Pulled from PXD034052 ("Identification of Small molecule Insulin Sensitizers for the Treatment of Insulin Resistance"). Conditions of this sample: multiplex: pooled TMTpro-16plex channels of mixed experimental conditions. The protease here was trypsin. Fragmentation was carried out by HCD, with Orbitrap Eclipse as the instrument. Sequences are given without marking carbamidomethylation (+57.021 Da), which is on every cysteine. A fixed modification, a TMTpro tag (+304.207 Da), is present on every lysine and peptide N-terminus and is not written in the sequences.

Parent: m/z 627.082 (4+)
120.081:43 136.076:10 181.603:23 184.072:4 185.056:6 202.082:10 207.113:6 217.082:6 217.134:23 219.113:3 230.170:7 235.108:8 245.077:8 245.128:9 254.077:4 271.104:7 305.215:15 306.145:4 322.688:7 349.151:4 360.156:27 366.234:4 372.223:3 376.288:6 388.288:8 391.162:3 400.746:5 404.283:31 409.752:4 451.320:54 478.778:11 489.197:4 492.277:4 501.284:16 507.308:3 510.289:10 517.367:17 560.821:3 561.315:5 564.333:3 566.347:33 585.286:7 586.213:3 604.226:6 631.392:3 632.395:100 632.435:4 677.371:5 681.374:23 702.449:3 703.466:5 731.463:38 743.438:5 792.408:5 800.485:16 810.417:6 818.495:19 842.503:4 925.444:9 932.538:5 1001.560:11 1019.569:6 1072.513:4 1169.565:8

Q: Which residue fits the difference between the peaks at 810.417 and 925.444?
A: Gap: 115.027 | Match: aspartate (D) | Residue mass: 115.027

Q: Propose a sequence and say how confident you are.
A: VLDVSNSFAVPFDEDDK
Conf.: 99%

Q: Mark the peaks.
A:
120.081: immonium F
184.072: internal-SN-H2O
202.082: internal-SN
207.113: internal-SF-CO
217.082: internal-DE-CO
217.134: internal-PF-CO
219.113: internal-FA
235.108: internal-SF
245.077: internal-DE
245.128: internal-PF
305.215: intact tag
306.145: internal-SFA
349.151: internal-NSF
360.156: internal-PFD
376.288: a1
404.283: b1
451.320: y1
489.197: internal-PFDE
517.367: b2
566.347: y2
585.286: y7^2
604.226: internal-PFDED
632.395: b3
681.374: y3
703.466: a4
731.463: b4
792.408: y4-H2O
800.485: b5-H2O
810.417: y4
818.495: b5
925.444: y5
932.538: b6
1001.560: b7-H2O
1019.569: b7
1072.513: y6
1169.565: y7

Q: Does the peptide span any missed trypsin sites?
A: Count: 0.

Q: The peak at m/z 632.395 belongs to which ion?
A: The peak at m/z 632.395 belongs to b3, i.e. the first 3 residues (VLD), charge 1+.

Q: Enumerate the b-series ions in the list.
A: b1, b2, b3, b4, b5, b6 and b7.